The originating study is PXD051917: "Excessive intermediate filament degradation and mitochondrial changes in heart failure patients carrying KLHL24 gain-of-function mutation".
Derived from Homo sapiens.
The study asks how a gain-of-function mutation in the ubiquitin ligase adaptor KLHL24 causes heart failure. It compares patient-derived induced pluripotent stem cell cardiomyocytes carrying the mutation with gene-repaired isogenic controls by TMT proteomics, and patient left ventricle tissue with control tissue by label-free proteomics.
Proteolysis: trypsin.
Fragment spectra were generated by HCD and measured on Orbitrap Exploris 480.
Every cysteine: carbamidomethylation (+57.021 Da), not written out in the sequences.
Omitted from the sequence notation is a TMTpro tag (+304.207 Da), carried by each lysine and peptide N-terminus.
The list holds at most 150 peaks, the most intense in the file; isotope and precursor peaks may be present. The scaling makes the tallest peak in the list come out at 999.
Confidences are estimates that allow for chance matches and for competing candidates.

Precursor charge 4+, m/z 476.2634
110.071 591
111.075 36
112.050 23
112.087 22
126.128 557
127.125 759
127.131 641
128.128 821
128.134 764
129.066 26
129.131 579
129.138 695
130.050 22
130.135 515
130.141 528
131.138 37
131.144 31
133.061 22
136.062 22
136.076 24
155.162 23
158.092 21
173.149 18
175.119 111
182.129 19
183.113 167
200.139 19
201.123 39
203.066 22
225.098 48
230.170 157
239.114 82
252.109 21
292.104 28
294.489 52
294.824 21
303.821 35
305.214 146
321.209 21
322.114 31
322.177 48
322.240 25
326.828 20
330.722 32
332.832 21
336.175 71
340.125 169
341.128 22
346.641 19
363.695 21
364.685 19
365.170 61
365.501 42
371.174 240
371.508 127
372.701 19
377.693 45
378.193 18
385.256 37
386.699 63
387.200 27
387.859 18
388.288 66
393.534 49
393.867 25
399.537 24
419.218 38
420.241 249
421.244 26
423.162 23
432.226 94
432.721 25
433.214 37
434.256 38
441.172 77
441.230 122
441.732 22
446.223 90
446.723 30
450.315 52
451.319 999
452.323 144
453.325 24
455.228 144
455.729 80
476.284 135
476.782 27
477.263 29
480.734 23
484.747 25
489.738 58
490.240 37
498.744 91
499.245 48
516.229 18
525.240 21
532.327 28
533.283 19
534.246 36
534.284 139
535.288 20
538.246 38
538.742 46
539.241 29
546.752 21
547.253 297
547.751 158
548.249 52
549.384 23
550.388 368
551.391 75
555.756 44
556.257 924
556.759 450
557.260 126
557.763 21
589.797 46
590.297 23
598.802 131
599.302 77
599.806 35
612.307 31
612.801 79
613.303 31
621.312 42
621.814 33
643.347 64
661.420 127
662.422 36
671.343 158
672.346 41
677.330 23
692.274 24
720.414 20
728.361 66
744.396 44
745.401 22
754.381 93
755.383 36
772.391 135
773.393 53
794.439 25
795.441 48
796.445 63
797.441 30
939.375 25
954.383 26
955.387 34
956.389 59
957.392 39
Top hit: DNHTHSDIQVK
Probability: 99%
Molecular formula: C69[13C]14H134N20[15N]4O26
Calculated mass: 1901.0252 Da
Error: -0.4 ppm
Matched intensity: 80%
Backbone bonds with an ion: 10 of 10
Source protein: 5'-3' exonuclease PLD3 (PLD3, Q8IV08)
Position in protein: 386-396
Precursor neutral mass: 1901.024 Da
Residues whose order the peaks leave open: none
Peaks accounted for:
ion	m/z
y(1) +K	451.319
y(2) +V	550.388
b(1) +D	420.241
b(2) +N	534.284
b(3) +H	671.343
b(3)++	336.175
b(4) +T	772.391
b(4)++	386.699
b(5)++ +H	455.228
b(5)+++	303.821
b(6)++ +S	498.744
b(6)+++	332.832
b(7)++ +D	556.257
b(7)+++	371.174
b(8)++ +I	612.801
y(3)-NH3	661.420
b(4)-H2O	754.381
b(4)-H2O++	377.693
b(5)-H2O++	446.223
b(6)-H2O++	489.738
b(7)-H2O++	547.253
a(3)	643.347
a(4)	744.396
SD internal	203.066
HS internal	225.098
HT internal	239.114
NH internal	252.109
HSD-H2O internal	322.114
HSD internal	340.125
THSD internal	441.172
Imm-H	110.071
intact tag	305.214
reporter ion	126.128
reporter ion	127.125
reporter ion	127.131
reporter ion	128.128
reporter ion	128.134
reporter ion	129.131
reporter ion	129.138
reporter ion	130.135
reporter ion	130.141
reporter ion	131.138
reporter ion	131.144
Imm-H isotope	111.075
HSD internal isotope	341.128
b(7)+++ isotope	371.508
b(4)-H2O++ isotope	378.193
b(4)++ isotope	387.200
b(1) isotope	421.244
b(5)-H2O++ isotope	446.723
y(1) isotope	452.323
y(1) 2nd isotope	453.325
b(5)++ isotope	455.729
b(6)-H2O++ isotope	490.240
b(6)++ isotope	499.245
b(2) isotope	535.288
b(7)-H2O++ isotope	547.751
b(7)-H2O++ 2nd isotope	548.249
y(2) isotope	551.391
b(7)++ isotope	556.759
b(7)++ 2nd isotope	557.260
b(7)++ 3rd isotope	557.763
b(8)++ isotope	613.303
y(3)-NH3 isotope	662.422
b(3) isotope	672.346
a(4) isotope	745.401
b(4)-H2O isotope	755.383
b(4) isotope	773.393